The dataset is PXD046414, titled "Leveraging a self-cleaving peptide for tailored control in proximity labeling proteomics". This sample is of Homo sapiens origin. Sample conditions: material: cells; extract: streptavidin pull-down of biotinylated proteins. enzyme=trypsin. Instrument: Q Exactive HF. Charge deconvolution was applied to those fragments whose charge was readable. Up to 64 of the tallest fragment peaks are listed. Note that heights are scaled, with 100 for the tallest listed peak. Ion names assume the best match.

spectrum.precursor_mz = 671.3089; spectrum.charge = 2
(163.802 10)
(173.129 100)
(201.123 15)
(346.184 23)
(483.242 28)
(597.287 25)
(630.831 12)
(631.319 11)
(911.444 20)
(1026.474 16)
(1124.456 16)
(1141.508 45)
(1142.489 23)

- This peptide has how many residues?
  It contains 12 residues.

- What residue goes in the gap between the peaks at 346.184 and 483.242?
  They sit 137.058 apart, and that matches histidine (H) (residue mass 137.059).

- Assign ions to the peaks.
  173.129 a2 | 201.123 b2 | 346.184 y3 | 483.242 y4 | 597.287 y5 | 911.444 y8 | 1026.474 y9 | 1124.456 y10-17 | 1141.508 y10

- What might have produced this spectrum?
  SIDDSNLNHGNR - 0.99